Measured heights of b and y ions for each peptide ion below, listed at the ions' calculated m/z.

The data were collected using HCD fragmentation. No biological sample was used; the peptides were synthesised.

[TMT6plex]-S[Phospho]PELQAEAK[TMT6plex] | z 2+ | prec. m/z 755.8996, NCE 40
moz = 376.2757, ab = 66.02, ann = y1
moz = 397.1686, ab = 100.00, ann = b1
moz = 447.3128, ab = 98.00, ann = y2
moz = 576.3555, ab = 49.00, ann = y3
moz = 623.2639, ab = 15.00, ann = b3
moz = 647.3926, ab = 66.99, ann = y4
moz = 736.3480, ab = 7.00, ann = b4
moz = 775.4511, ab = 31.01, ann = y5
moz = 864.4066, ab = 5.00, ann = b5
moz = 888.5352, ab = 34.01, ann = y6
moz = 935.4437, ab = 3.00, ann = b6
moz = 1017.5778, ab = 5.00, ann = y7
moz = 1114.6306, ab = 38.99, ann = y8

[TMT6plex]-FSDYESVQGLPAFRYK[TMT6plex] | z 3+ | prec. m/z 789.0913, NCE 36
moz = 348.2237, ab = 3.00, ann = y3^2
moz = 376.2757, ab = 73.00, ann = y1
moz = 377.2386, ab = 35.01, ann = b1
moz = 421.7579, ab = 4.00, ann = y4^2
moz = 457.2765, ab = 3.00, ann = y5^2
moz = 464.2707, ab = 14.00, ann = b2
moz = 505.8029, ab = 49.00, ann = y6^2
moz = 539.3391, ab = 29.00, ann = y2
moz = 562.3449, ab = 8.00, ann = y7^2
moz = 579.2976, ab = 100.00, ann = b3
moz = 590.8557, ab = 13.00, ann = y8^2
moz = 654.8849, ab = 15.00, ann = y9^2
moz = 695.4402, ab = 4.00, ann = y3
moz = 704.4191, ab = 8.00, ann = y10^2
moz = 742.3609, ab = 27.00, ann = b4
moz = 747.9351, ab = 25.00, ann = y11^2
moz = 812.4564, ab = 8.00, ann = y12^2
moz = 842.5086, ab = 5.00, ann = y4
moz = 871.4035, ab = 35.01, ann = b5
moz = 893.9881, ab = 37.99, ann = y13^2
moz = 913.5457, ab = 5.00, ann = y5
moz = 913.9673, ab = 5.00, ann = b14^2
moz = 951.5016, ab = 7.00, ann = y14^2
moz = 958.4355, ab = 35.01, ann = b6
moz = 995.0176, ab = 18.01, ann = y15^2
moz = 1010.5984, ab = 56.98, ann = y6
moz = 1057.5039, ab = 15.00, ann = b7
moz = 1123.6825, ab = 4.00, ann = y7
moz = 1180.7040, ab = 18.99, ann = y8
moz = 1185.5625, ab = 8.00, ann = b8
moz = 1242.5840, ab = 15.00, ann = b9
moz = 1308.7626, ab = 12.00, ann = y9
moz = 1355.6681, ab = 6.00, ann = b10
moz = 1407.8309, ab = 2.00, ann = y10
moz = 1494.8630, ab = 3.00, ann = y11

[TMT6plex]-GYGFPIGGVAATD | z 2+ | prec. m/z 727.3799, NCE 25
moz = 134.0448, ab = 1.96, ann = y1
moz = 235.0925, ab = 66.71, ann = y2
moz = 306.1296, ab = 15.70, ann = y3
moz = 377.1667, ab = 17.66, ann = y4
moz = 450.2550, ab = 3.92, ann = b2
moz = 507.2765, ab = 3.92, ann = b3
moz = 590.2780, ab = 9.81, ann = y7
moz = 654.3448, ab = 84.34, ann = b4
moz = 751.3976, ab = 3.92, ann = b5
moz = 800.4149, ab = 17.66, ann = y9
moz = 864.4817, ab = 74.52, ann = b6
moz = 921.5032, ab = 21.58, ann = b7
moz = 978.5247, ab = 100.00, ann = b8
moz = 1077.5930, ab = 76.48, ann = b9
moz = 1148.6301, ab = 56.90, ann = b10
moz = 1219.6672, ab = 35.32, ann = b11

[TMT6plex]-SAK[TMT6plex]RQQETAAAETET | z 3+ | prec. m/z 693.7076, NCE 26
moz = 120.0655, ab = 33.34, ann = y1
moz = 249.1081, ab = 19.06, ann = y2
moz = 350.1558, ab = 23.81, ann = y3
moz = 643.8827, ab = 4.76, ann = b7^2
moz = 729.9251, ab = 14.29, ann = b9^2
moz = 765.4437, ab = 28.58, ann = b10^2
moz = 800.9622, ab = 38.11, ann = b11^2
moz = 865.4835, ab = 100.00, ann = b12^2
moz = 916.0073, ab = 71.45, ann = b13^2
moz = 980.5286, ab = 42.88, ann = b14^2

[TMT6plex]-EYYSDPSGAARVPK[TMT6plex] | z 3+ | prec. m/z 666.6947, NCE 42
moz = 237.1679, ab = 5.00, ann = y2^2
moz = 359.2128, ab = 52.00, ann = b1
moz = 364.7527, ab = 1.00, ann = y4^2
moz = 376.2757, ab = 23.00, ann = y1
moz = 400.2712, ab = 2.00, ann = y5^2
moz = 435.7898, ab = 1.00, ann = y6^2
moz = 464.3005, ab = 3.00, ann = y7^2
moz = 473.3285, ab = 73.00, ann = y2
moz = 507.8165, ab = 1.00, ann = y8^2
moz = 522.2761, ab = 29.00, ann = b2
moz = 556.3429, ab = 100.00, ann = y9^2
moz = 572.3969, ab = 10.00, ann = y3
moz = 685.3395, ab = 11.00, ann = b3
moz = 713.8436, ab = 2.00, ann = b11^2
moz = 738.9041, ab = 1.00, ann = y12^2
moz = 772.3715, ab = 8.00, ann = b4
moz = 799.5352, ab = 1.00, ann = y5
moz = 820.4357, ab = 2.00, ann = y13^2
moz = 887.3984, ab = 45.00, ann = b5
moz = 1014.6257, ab = 2.00, ann = y8
moz = 1111.6785, ab = 8.00, ann = y9
moz = 1128.5046, ab = 1.00, ann = b8
moz = 1199.5417, ab = 1.00, ann = b9

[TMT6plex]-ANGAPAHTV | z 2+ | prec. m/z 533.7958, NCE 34
moz = 110.0706, ab = 71.00, ann = Imm-H
moz = 219.1339, ab = 8.00, ann = y2
moz = 301.2073, ab = 3.00, ann = b1
moz = 356.1928, ab = 12.00, ann = y3
moz = 415.2502, ab = 3.00, ann = b2
moz = 424.7325, ab = 48.00, ann = b7^2
moz = 472.2717, ab = 7.00, ann = b3
moz = 475.2563, ab = 50.98, ann = b8^2
moz = 524.2827, ab = 9.00, ann = y5
moz = 543.3088, ab = 48.00, ann = b4
moz = 640.3616, ab = 7.00, ann = b5
moz = 711.3987, ab = 100.00, ann = b6
moz = 848.4576, ab = 4.00, ann = b7

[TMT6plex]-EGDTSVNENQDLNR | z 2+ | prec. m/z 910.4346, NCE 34
moz = 175.1190, ab = 29.00, ann = y1
moz = 289.1619, ab = 8.00, ann = y2
moz = 359.2128, ab = 34.01, ann = b1
moz = 402.2459, ab = 83.98, ann = y3
moz = 416.2343, ab = 7.00, ann = b2
moz = 517.2729, ab = 7.00, ann = y4
moz = 531.2612, ab = 100.00, ann = b3
moz = 632.3089, ab = 13.00, ann = b4
moz = 645.3315, ab = 4.00, ann = y5
moz = 719.3409, ab = 18.99, ann = b5
moz = 759.3744, ab = 20.00, ann = y6
moz = 818.4093, ab = 25.00, ann = b6
moz = 888.4170, ab = 18.99, ann = y7
moz = 932.4523, ab = 15.00, ann = b7
moz = 1002.4599, ab = 12.00, ann = y8
moz = 1061.4949, ab = 16.00, ann = b8
moz = 1101.5283, ab = 6.00, ann = y9
moz = 1175.5377, ab = 7.00, ann = b9
moz = 1188.5603, ab = 8.00, ann = y10
moz = 1289.6080, ab = 43.99, ann = y11
moz = 1303.5963, ab = 5.00, ann = b10
moz = 1404.6350, ab = 2.00, ann = y12
moz = 1418.6233, ab = 20.00, ann = b11
moz = 1461.6565, ab = 13.00, ann = y13
moz = 1531.7074, ab = 3.00, ann = b12
moz = 1645.7502, ab = 6.00, ann = b13

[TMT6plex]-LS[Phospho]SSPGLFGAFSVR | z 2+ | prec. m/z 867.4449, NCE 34
moz = 175.1190, ab = 72.02, ann = y1
moz = 274.1874, ab = 10.00, ann = y2
moz = 343.2543, ab = 100.00, ann = b1
moz = 361.2194, ab = 13.00, ann = y3
moz = 508.2878, ab = 10.00, ann = y4
moz = 510.2526, ab = 13.00, ann = b2
moz = 597.2847, ab = 3.00, ann = b3
moz = 636.3464, ab = 18.01, ann = y6
moz = 684.3167, ab = 13.00, ann = b4
moz = 783.4148, ab = 18.01, ann = y7
moz = 838.3909, ab = 7.00, ann = b6
moz = 896.4988, ab = 6.00, ann = y8
moz = 951.4750, ab = 10.00, ann = b7
moz = 953.5203, ab = 9.00, ann = y9
moz = 1050.5731, ab = 89.01, ann = y10
moz = 1098.5433, ab = 4.00, ann = b8
moz = 1137.6051, ab = 25.00, ann = y11
moz = 1155.5648, ab = 3.00, ann = b9
moz = 1224.6372, ab = 50.98, ann = y12
moz = 1226.6019, ab = 4.00, ann = b10
moz = 1373.6704, ab = 2.00, ann = b11

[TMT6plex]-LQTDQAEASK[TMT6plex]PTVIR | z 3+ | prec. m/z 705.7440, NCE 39
moz = 175.1190, ab = 100.00, ann = y1
moz = 288.2030, ab = 10.42, ann = y2
moz = 343.2543, ab = 62.50, ann = b1
moz = 387.2714, ab = 8.33, ann = y3
moz = 471.3128, ab = 47.92, ann = b2
moz = 471.8185, ab = 6.25, ann = y6^2
moz = 488.3191, ab = 6.25, ann = y4
moz = 515.3345, ab = 10.42, ann = y7^2
moz = 550.8531, ab = 43.75, ann = y8^2
moz = 572.3605, ab = 20.84, ann = b3
moz = 585.3719, ab = 54.15, ann = y5
moz = 615.3744, ab = 10.42, ann = y9^2
moz = 650.8929, ab = 8.33, ann = y10^2
moz = 687.3875, ab = 87.50, ann = b4
moz = 714.9222, ab = 41.67, ann = y11^2
moz = 765.9301, ab = 33.33, ann = b10^2
moz = 772.4357, ab = 10.42, ann = y12^2
moz = 815.4460, ab = 27.08, ann = b5
moz = 822.9595, ab = 14.59, ann = y13^2
moz = 864.9803, ab = 14.59, ann = b12^2
moz = 886.4832, ab = 18.75, ann = b6
moz = 886.9888, ab = 14.59, ann = y14^2
moz = 914.5145, ab = 10.42, ann = b13^2
moz = 942.6298, ab = 6.25, ann = y6
moz = 971.0565, ab = 16.66, ann = b14^2
moz = 1015.5258, ab = 12.50, ann = b7
moz = 1029.6617, ab = 8.33, ann = y7
moz = 1086.5629, ab = 4.17, ann = b8
moz = 1100.6989, ab = 12.50, ann = y8
moz = 1173.5948, ab = 4.17, ann = b9
moz = 1229.7415, ab = 6.25, ann = y9
moz = 1300.7786, ab = 6.25, ann = y10
moz = 1543.8641, ab = 2.08, ann = y12